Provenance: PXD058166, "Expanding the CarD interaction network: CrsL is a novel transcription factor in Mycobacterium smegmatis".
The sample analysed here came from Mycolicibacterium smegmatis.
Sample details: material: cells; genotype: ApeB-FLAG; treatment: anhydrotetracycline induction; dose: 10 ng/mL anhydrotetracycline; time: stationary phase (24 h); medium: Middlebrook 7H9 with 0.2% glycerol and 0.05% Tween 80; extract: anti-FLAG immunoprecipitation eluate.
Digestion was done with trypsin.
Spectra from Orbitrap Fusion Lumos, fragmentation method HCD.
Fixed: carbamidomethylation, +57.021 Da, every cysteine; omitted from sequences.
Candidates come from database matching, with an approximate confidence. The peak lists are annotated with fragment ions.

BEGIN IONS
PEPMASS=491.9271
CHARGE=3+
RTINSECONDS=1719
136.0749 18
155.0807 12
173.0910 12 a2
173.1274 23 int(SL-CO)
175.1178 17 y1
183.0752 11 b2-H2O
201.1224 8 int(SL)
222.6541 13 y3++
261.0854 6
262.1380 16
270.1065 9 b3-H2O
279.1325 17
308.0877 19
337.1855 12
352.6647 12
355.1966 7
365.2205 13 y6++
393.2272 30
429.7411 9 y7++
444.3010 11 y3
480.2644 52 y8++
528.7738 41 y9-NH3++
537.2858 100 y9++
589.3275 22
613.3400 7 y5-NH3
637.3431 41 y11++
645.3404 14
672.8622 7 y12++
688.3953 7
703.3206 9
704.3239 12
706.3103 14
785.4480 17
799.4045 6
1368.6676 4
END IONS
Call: EASLNTEVADLRR, secure
PTMs: none
Theoretical neutral mass: 1472.7583 Da
Error: +0.8 ppm
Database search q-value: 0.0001
Organism: Mycolicibacterium smegmatis
Observed mass: 1472.759 Da